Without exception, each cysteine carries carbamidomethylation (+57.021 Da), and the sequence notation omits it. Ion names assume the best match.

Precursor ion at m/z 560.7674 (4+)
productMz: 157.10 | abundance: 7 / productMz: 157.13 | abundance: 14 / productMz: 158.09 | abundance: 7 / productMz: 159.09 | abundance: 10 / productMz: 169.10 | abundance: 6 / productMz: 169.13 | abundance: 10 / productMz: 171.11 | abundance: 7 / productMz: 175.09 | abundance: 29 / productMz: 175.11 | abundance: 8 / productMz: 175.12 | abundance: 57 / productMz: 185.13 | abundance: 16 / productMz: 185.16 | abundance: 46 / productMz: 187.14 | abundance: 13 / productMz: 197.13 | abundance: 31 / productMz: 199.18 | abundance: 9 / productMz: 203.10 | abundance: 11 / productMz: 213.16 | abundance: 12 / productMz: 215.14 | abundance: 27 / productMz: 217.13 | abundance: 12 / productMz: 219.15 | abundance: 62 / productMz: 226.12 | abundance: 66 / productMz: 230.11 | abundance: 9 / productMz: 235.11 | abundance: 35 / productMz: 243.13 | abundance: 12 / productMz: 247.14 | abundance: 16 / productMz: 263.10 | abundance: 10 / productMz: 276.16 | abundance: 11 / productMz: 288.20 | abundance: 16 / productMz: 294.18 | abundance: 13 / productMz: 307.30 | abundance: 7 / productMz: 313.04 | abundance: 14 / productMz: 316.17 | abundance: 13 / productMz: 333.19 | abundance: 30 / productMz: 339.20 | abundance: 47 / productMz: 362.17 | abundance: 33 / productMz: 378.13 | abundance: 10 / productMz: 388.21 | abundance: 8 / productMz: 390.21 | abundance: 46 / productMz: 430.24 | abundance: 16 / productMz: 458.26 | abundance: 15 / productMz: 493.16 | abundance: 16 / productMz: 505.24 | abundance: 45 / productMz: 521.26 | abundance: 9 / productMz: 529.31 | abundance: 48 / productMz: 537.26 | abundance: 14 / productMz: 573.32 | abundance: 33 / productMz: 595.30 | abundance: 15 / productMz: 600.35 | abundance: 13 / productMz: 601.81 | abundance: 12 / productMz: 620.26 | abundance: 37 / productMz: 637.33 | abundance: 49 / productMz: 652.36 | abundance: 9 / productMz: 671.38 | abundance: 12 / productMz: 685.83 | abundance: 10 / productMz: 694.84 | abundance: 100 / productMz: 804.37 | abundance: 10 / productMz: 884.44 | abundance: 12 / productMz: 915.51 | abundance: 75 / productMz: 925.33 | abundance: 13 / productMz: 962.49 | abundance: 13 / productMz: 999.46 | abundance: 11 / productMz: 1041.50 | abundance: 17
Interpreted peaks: 175.12 = y1 | 276.16 = y2 | 390.21 = y3 | 505.24 = y4 | 620.26 = y5 | 601.81 = y10++ | 637.33 = y11++ | 694.84 = y12++ | 247.14 = b2 | 362.17 = b3 | 158.09 = y1-NH3 | 685.83 = y12-H2O++ | 219.15 = a2 | 378.13 = internal DFD | 493.16 = internal DFDD
Suggested sequence: FVDFDDLDALREAIDDNTR, 99%
Calculated mass: 2239.0393 Da | Error: +0.5 ppm | Intensity explained: 37% | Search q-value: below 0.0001 | Protein: O-acetylhomoserine aminocarboxypropyltransferase (SPO1431, Q5LTI3) | Position in protein: 133-151 | Species: Ruegeria pomeroyi | Residues whose order the peaks leave open: F1-V2, F4-L7, L10-I14

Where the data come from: The study covers Alteromonas macleodii and Ruegeria pomeroyi DSS-3. Sample conditions: strain: DSS-3; material: cells; medium: acetate. The protease here was trypsin. Spectra from Orbitrap Fusion.